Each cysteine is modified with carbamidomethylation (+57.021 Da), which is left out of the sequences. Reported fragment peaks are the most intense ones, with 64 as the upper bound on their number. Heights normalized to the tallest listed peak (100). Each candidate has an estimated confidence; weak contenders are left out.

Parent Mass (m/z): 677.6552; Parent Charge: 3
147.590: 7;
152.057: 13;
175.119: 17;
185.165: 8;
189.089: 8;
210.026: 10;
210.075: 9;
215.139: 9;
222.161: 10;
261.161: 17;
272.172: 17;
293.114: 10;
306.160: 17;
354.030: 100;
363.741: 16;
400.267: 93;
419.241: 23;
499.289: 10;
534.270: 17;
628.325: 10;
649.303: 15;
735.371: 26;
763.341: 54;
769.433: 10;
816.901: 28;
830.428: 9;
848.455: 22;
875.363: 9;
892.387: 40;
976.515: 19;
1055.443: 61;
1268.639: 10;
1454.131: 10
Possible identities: {"MSIKTSSIQYENDDIMR": 0.99}
Elemental formula: C84H139N23O31S2
Calculated mass: 2029.9449 Da
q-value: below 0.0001
Protein match: Formate acetyltransferase (pflB, Q99WZ7)
Organism: Staphylococcus aureus
Explained peaks:
147.590: 7 ?;
152.057: 13 ?;
175.119: 17 y1;
185.165: 8 ?;
189.089: 8 int TS;
210.026: 10 ?;
210.075: 9 ?;
215.139: 9 ?;
222.161: 10 ?;
261.161: 17 ?;
272.172: 17 ?;
293.114: 10 int YE;
306.160: 17 y2;
354.030: 100 ?;
363.741: 16 ?;
400.267: 93 ?;
419.241: 23 y3;
499.289: 10 ?;
534.270: 17 y4;
628.325: 10 ?;
649.303: 15 y5;
735.371: 26 b7;
763.341: 54 y6;
769.433: 10 ?;
816.901: 28 ?;
830.428: 9 ?;
848.455: 22 b8;
875.363: 9 y7-NH3;
892.387: 40 y7;
976.515: 19 b9;
1055.443: 61 y8;
1268.639: 10 ?;
1454.131: 10 ?

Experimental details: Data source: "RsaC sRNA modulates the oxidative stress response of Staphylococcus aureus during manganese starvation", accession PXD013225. The specimen is from Staphylococcus aureus. The digesting enzyme was trypsin.